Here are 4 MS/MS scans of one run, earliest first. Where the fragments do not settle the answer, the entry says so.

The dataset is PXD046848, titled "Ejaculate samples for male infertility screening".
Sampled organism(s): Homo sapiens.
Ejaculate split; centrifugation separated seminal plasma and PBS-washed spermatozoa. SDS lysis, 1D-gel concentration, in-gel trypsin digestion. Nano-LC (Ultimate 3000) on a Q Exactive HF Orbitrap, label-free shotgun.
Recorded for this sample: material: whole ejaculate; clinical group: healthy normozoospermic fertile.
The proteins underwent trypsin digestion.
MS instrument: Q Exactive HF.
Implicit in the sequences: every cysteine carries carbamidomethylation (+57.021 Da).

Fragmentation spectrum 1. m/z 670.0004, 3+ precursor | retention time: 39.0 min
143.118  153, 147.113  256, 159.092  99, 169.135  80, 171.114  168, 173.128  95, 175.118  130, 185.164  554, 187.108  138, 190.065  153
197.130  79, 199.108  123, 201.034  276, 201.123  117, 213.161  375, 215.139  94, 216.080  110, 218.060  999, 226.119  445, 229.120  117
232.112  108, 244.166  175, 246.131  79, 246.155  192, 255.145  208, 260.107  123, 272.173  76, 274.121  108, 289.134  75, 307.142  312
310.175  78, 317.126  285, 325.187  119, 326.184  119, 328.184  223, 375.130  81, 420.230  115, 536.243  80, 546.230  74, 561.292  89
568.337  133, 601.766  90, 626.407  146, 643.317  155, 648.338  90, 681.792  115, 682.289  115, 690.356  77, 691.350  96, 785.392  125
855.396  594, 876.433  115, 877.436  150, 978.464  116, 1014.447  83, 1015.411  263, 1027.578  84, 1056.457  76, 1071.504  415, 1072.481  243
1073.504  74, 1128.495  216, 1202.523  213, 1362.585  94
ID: unassigned

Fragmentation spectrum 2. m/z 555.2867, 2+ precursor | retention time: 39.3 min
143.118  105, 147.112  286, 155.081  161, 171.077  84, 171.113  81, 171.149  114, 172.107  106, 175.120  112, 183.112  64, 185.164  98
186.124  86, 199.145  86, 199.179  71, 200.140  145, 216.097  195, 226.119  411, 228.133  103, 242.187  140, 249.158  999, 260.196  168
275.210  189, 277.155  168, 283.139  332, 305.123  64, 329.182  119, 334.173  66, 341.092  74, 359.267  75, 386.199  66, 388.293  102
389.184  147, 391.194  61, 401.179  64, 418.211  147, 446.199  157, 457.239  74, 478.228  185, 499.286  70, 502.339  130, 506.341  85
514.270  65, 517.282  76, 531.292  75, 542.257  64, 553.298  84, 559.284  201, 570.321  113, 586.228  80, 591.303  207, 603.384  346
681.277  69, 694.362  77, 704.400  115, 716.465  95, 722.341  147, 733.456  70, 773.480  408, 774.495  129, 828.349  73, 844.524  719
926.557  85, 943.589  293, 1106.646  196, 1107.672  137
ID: ESCNLFVLK (prob. 0.85)
PTMs: only the fixed ones; Chemical formula: C49H80N12O15S; Theoretical neutral mass: 1108.5587 Da; Protein: 72 kDa type IV collagenase (MMP2, P08253); Species: Homo sapiens
Annotated peaks: 147.112 -> y1, 260.196 -> y2, 242.187 -> y2-H2O, 506.341 -> y4, 586.228 -> b5-H2O, 359.267 -> y3, 733.456 -> y6
Probably mixed in: YLGPQYVAGITNLKK (3+, m/z 555.65): 275.210 -> y2, 277.155 -> b2, 334.173 -> b3, 388.293 -> y3, 559.284 -> b5, 603.384 -> y5, 716.465 -> y6, 844.524 -> y8, 943.589 -> y9

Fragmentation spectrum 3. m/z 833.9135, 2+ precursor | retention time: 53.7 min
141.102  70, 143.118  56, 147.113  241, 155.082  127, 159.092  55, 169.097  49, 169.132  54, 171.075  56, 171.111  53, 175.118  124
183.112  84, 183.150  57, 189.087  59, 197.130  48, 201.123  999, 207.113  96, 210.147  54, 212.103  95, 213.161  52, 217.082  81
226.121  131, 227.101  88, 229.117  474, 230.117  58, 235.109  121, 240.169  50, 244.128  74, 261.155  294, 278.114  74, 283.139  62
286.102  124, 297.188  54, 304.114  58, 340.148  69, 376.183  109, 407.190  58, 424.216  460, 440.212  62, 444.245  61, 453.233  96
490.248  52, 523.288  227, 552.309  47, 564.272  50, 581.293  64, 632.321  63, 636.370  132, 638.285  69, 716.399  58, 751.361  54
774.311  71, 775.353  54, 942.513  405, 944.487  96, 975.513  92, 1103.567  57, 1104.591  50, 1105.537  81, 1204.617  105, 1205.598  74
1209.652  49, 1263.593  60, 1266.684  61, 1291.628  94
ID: no reliable match

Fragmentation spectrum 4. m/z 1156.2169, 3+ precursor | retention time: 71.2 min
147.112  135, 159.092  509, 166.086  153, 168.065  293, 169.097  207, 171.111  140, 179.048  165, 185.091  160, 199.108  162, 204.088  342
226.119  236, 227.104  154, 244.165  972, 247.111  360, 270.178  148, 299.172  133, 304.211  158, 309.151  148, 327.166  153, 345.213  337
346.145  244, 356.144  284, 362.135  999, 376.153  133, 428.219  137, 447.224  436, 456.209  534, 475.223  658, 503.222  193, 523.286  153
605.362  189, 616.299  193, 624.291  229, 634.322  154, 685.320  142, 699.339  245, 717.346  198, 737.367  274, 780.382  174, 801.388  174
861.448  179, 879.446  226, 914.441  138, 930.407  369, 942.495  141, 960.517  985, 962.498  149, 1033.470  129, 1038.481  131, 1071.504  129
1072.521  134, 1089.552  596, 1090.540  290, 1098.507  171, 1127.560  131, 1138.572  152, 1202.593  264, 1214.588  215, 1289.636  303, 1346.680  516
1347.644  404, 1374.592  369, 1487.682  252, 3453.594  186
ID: unassigned